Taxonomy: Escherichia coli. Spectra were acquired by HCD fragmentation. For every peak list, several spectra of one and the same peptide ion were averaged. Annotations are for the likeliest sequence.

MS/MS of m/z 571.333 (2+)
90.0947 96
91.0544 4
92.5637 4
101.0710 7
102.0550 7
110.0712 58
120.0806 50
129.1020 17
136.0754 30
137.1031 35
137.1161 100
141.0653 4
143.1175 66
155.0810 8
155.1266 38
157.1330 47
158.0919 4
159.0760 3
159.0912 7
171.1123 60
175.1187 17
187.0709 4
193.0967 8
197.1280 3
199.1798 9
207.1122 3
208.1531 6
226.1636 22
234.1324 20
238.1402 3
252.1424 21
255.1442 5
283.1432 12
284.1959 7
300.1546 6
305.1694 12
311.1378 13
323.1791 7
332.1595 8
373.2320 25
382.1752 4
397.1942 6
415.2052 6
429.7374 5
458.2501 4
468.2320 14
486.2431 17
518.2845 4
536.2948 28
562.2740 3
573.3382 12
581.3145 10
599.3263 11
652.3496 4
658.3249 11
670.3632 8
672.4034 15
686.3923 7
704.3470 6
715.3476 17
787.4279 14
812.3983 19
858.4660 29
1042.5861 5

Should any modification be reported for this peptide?
Yes. Reportable: a heavy SILAC label on K6 and a heavy SILAC label on K10.

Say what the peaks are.
155.1266 = y1, 226.1636 = y2, 373.2320 = y3, 536.2948 = y4, 672.4034 = y5, 787.4279 = y6, 858.4660 = y7, 429.7374 = y7 2+, 1042.5861 = y9, 171.1123 = b2, 284.1959 = b3, 137.1161 = y1-H2O, 208.1531 = y2-H2O, 518.2845 = y4-H2O, 143.1175 = a2, 300.1546 = internal LAD, 323.1791 = internal ADK(+8.01), 382.1752 = internal YFA, 415.2052 = internal DK(+8.01)Y, 486.2431 = internal ADK(+8.01)Y, 562.2740 = internal DK(+8.01)YF, 120.0806 = immonium F, 136.0754 = immonium Y

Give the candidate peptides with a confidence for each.
VALADK(+8.01)YFAK(+8.01) 99%